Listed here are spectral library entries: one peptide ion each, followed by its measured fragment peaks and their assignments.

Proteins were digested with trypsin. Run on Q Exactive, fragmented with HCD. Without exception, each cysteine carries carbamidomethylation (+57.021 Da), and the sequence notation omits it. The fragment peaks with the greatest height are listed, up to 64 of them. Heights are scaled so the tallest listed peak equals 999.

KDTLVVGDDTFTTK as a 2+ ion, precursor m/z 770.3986
109.275 | 52; 120.081 | 180 = Imm-F; 129.102 | 611 = y1-H2O; 130.065 | 39; 130.086 | 93 = y1-NH3;
136.076 | 54; 143.118 | 43; 147.113 | 123 = y1; 167.081 | 41; 183.149 | 54;
187.144 | 69 = internal TL-CO; 197.165 | 50; 209.093 | 59; 215.139 | 95 = internal TL; 226.118 | 178 = b2-H2O;
227.102 | 69 = b2-NH3; 230.150 | 63 = y2-H2O; 244.129 | 463 = b2; 248.161 | 242 = y2; 312.156 | 81 = internal DTL-H2O;
314.207 | 57 = internal TLV; 327.165 | 63 = b3-H2O; 330.165 | 74 = internal DTL; 343.197 | 143; 345.177 | 124 = b3;
349.208 | 212 = y3; 357.214 | 46 = b7^2; 412.257 | 40; 429.234 | 56 = internal DTLV; 430.268 | 114 = a4;
440.250 | 53 = b4-H2O; 458.260 | 188 = b4; 496.277 | 78 = y4; 529.335 | 197 = a5; 539.320 | 129 = b5-H2O;
540.312 | 60; 557.329 | 443 = b5; 597.325 | 199 = y5; 628.400 | 92 = a6; 638.388 | 46 = b6-H2O;
656.398 | 346 = b6; 712.350 | 120 = y6; 761.392 | 223 = p-H2O^2; 761.891 | 251 = p-NH3^2; 820.456 | 51;
827.374 | 58 = y7; 828.435 | 61; 866.387 | 47 = y8-H2O; 884.399 | 862 = y8; 943.476 | 79 = b9;
959.496 | 44; 965.458 | 56 = y9-H2O; 983.467 | 999 = y9; 1044.515 | 59 = b10; 1082.537 | 519 = y10;
1191.587 | 42 = b11; 1192.589 | 52 = b11 M+1; 1195.618 | 114 = y11; 1269.578 | 61; 1274.623 | 52 = b12-H2O;
1292.629 | 56 = b12; 1296.671 | 201 = y12; 1393.686 | 42 = b13; 1411.697 | 197 = y13
Conf.: very high, 99%

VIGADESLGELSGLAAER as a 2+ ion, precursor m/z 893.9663
129.103 | 47; 136.076 | 88; 143.118 | 258; 147.113 | 46; 175.119 | 133 = y1;
185.165 | 466 = a2; 193.097 | 86; 213.160 | 210 = b2; 243.109 | 74; 244.092 | 76 = internal GAD;
245.076 | 79 = internal DE; 256.202 | 280; 260.197 | 59; 264.134 | 77; 270.181 | 202 = b3;
284.197 | 90; 304.161 | 65 = y2; 312.155 | 53; 313.223 | 75 = a4; 341.219 | 58 = b4;
357.183 | 71; 357.249 | 81; 373.134 | 96 = internal GADE; 375.198 | 219 = y3; 413.239 | 137 = internal LGEL;
446.230 | 197; 456.246 | 94 = b5; 461.180 | 51; 474.271 | 107; 536.294 | 494;
555.240 | 57; 560.311 | 67; 573.252 | 69; 585.288 | 56 = b6; 587.361 | 51;
607.332 | 114; 616.341 | 264 = y6; 654.309 | 93 = b7-H2O; 672.319 | 108 = b7; 703.374 | 437 = y7;
708.379 | 102; 755.469 | 80; 756.375 | 64; 757.403 | 62; 773.421 | 68;
779.412 | 67; 786.420 | 45; 816.459 | 356 = y8; 844.430 | 52 = y17^2; 866.447 | 106;
872.402 | 53; 937.475 | 69; 945.500 | 176 = y9; 971.475 | 80 = b10; 1002.521 | 999 = y10;
1051.530 | 57; 1115.604 | 339 = y11; 1202.637 | 397 = y12; 1317.701 | 56; 1331.678 | 161 = y13;
1333.671 | 49; 1390.680 | 60; 1446.708 | 247 = y14; 1574.765 | 348 = y16
Conf.: very high, 99%